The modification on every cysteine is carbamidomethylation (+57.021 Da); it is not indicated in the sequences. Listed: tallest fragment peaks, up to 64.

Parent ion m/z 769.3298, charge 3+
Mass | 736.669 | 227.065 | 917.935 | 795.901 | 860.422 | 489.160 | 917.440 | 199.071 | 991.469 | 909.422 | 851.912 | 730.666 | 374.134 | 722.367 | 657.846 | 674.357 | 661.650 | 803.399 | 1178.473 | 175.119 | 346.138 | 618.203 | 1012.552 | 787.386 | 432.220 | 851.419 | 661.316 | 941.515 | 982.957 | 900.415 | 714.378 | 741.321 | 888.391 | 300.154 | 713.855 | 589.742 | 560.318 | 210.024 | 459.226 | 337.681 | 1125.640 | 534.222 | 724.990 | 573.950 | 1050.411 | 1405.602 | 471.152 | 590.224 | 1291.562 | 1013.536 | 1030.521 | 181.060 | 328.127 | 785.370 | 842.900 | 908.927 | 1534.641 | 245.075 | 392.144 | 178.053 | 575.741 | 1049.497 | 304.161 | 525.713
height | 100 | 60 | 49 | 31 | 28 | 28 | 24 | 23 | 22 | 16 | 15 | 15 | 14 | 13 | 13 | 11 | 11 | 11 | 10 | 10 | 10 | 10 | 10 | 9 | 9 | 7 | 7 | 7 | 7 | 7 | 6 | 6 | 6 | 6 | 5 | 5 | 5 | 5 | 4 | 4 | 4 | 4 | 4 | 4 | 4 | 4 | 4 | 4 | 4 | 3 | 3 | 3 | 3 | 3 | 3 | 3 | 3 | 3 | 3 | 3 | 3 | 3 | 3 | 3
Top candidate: [Acetyl]-S[Phospho]DFDEFERQLNENKQER - 0.99
Modifications: acetylation on the N-terminus and phosphorylation on S1 | Error: +1.2 ppm | Cleavages seen: 14 of 16 | From protein: Splicing factor U2AF 65 kDa subunit (U2AF2, P26368) | Residues: 2-18 | Taxon: Homo sapiens | Observed mass: 2304.968 Da | Stretches of unproven order: S1-D2, R8-Q9
Ions assigned: 175.12 y1, 227.07 b2-H3PO4, 245.08 DE internal, 304.16 y2, 337.68 y5++, 374.13 b3-H3PO4, 392.14 FDE internal, 432.22 y3, 459.23 y7++, 489.16 b4-H3PO4, 525.71 b8-H3PO4++, 560.32 y4, 589.74 b9-H3PO4++, 618.20 b5-H3PO4, 657.85 y10++, 661.32 y15+++, 661.65 y15+++ iso1, 674.36 y5, 713.86 y11-NH3++, 722.37 y11++, 736.67 precursor-H3PO4+++, 787.39 y12-NH3++, 795.90 y12++, 803.40 y6, 851.42 y13-H2O++, 851.91 y13-NH3++, 860.42 y13++, 900.42 y7-NH3, 908.93 y14-H2O++, 909.42 y14-NH3++, 917.44 y7, 917.94 y14++, 982.96 y15-NH3++, 991.47 y15++, 1030.52 y8, 1050.41 b8-H3PO4, 1178.47 b9-H3PO4, 1291.56 b10-H3PO4, 1405.60 b11-H3PO4, 1534.64 b12-H3PO4

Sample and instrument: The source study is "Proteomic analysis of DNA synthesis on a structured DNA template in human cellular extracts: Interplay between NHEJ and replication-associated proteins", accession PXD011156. The sample under study is from Homo sapiens. Run on Q Exactive.